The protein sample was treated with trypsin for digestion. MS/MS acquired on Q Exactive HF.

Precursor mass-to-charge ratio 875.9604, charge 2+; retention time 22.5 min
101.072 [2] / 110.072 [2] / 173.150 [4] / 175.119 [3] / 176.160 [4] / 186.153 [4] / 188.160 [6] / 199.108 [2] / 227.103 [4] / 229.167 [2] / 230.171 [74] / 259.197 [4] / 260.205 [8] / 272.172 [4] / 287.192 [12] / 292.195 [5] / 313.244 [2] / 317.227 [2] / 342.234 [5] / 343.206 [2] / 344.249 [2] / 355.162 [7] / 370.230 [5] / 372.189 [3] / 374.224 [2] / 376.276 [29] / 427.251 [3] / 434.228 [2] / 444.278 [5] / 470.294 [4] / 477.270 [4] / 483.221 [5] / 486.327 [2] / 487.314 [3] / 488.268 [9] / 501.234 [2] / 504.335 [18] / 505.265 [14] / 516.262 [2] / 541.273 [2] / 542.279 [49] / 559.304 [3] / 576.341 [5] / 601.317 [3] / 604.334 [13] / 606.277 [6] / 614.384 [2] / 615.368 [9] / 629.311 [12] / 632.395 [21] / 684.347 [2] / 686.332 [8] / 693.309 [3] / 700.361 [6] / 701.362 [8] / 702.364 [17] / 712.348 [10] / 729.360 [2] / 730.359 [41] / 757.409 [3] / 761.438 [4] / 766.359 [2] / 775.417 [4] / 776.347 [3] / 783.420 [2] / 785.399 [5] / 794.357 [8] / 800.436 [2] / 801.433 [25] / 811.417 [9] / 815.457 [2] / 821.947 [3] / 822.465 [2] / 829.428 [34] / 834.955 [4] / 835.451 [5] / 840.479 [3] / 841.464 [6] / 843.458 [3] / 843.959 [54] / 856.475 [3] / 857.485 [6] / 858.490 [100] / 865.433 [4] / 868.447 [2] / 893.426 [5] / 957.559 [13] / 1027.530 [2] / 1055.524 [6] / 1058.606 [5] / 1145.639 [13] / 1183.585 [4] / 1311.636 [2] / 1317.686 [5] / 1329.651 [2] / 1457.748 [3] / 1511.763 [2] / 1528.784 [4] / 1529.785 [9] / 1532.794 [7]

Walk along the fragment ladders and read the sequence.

Neutral mass 1749.906 Da (precursor m/z 875.9604, 2+).

Reading from the C-terminal end, the y series starts at water plus a proton (19.018):
y1 376.276: +357.258 = K(+229.16)
y2 504.335: +128.059 = Q
y3 632.395: +128.060 = Q
y4 761.438: +129.043 = E
y5 858.490: +97.052 = P
y6 957.559: +99.069 = V
y7 1058.606: +101.047 = T
y8 1145.639: +87.033 = S
y10 1317.686: +172.047 = possibly D + G (order not shown)
Last y ion to whole peptide (MH+): 433.23 = possibly G + M(+15.99), after taking off the terminal +229.16 (order not shown)

b ions, from the N-terminus, starting at a proton (1.007):
b1 287.192: +286.185 = G with the terminal +229.16
b2 434.228: +147.036 = M(+15.99)
b4 606.277: +172.049 = possibly D + G (order not shown)
b5 693.309: +87.032 = S
b6 794.357: +101.048 = T
b7 893.426: +99.069 = V

Together the steps give [TMT6plex]-GM[Oxidation]<172.049>STVPEQQK[TMT6plex], with each open stretch written as its mass.

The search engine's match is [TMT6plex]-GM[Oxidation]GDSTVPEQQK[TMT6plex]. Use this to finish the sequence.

GD weighs 172.048, for the gap of 172.049.
Total: 1749.897 Da calculated, 1749.906 Da from the precursor.

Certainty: confident
Assignments:
m/z 858.490: y5
m/z 230.171: cleaved tag
m/z 843.959: precursor-CH4SO(2+)
m/z 542.279: b4-CH4SO
m/z 730.359: b6-CH4SO
m/z 829.428: b7-CH4SO
m/z 376.276: y1
m/z 632.395: y3
m/z 504.335: y2
m/z 957.559: y6
m/z 1145.639: y8
m/z 629.311: b5-CH4SO
m/z 287.192: b1
m/z 615.368: y3-NH3
m/z 794.357: b6
m/z 355.162: int PEQ
m/z 606.277: b4
m/z 1055.524: b9-CH4SO
m/z 841.464: y5-NH3
m/z 483.221: int PEQQ
m/z 1058.606: y7
m/z 893.426: b7
m/z 370.230: b2-CH4SO
m/z 1317.686: y10
m/z 761.438: y4
m/z 1183.585: b10-CH4SO
m/z 865.433: a7
m/z 259.197: a1
m/z 487.314: y2-NH3
m/z 427.251: b3-CH4SO
m/z 840.479: y5-H2O
m/z 776.347: b6-H2O
m/z 693.309: b5
m/z 486.327: y2-H2O
m/z 766.359: a6
m/z 614.384: y3-H2O
m/z 1311.636: b11-CH4SO
m/z 434.228: b2
m/z 101.072: imm Q